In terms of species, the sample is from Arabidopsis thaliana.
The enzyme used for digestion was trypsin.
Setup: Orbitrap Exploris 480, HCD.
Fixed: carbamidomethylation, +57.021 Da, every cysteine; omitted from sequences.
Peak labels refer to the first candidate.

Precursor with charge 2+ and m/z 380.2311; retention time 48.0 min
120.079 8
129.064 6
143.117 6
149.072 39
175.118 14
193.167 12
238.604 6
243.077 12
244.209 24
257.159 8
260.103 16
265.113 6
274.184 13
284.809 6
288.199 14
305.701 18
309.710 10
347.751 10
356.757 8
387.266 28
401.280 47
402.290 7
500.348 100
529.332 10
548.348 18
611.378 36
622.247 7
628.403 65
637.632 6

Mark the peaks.
175.118 = y1; 288.199 = y2; 387.266 = y3; 611.378 = y6-NH3; 628.403 = y6

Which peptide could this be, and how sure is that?
1. MIAGVLR [strong]

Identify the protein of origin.
Small ribosomal subunit protein uS10m (RPS10, P42797), residues 1 to 7; number of other genes with the same peptide: 2.

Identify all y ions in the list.
y1, y2, y3 and y6.